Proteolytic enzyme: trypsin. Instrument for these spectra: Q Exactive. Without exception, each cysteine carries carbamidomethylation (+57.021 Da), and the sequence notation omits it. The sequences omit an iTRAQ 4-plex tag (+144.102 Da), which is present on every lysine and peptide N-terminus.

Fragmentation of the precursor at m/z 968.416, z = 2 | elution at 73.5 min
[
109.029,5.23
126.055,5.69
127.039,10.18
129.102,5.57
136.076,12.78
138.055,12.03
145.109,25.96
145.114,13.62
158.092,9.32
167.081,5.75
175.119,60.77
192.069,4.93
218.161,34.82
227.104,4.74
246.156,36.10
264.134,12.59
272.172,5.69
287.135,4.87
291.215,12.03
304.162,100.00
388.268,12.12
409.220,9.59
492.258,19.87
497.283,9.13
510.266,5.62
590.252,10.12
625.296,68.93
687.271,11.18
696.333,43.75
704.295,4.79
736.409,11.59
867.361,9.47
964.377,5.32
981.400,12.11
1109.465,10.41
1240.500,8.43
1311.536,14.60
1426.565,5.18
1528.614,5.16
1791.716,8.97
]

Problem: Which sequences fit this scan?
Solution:
1) TYTDAMQNYNGNDER, probability 0.99

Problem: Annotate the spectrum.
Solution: 175.119 [y1], 304.162 [y2], 590.252 [y5], 704.295 [y6], 867.361 [y7], 981.400 [y8], 1109.465 [y9], 1240.500 [y10], 1311.536 [y11], 1426.565 [y12], 246.156 [b1], 409.220 [b2], 510.266 [b3], 625.296 [b4], 696.333 [b5], 158.092 [y1-NH3], 287.135 [y2-NH3], 687.271 [y6-NH3], 964.377 [y8-NH3], 492.258 [b3-H2O], 218.161 [a1], 136.076 [Y immonium], 145.109 [cleaved tag]

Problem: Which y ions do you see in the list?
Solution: y1, y2, y5, y6, y7, y8, y9, y10, y11 and y12.

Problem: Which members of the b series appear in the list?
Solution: b1, b2, b3, b4 and b5.

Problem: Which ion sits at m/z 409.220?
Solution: The ion observed at m/z 409.220 is b2. It represents the first 2 residues (TY), charge 1+.

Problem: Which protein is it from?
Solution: Tetraspanin-7 (Tspan7, Q62283), residues 123 to 137.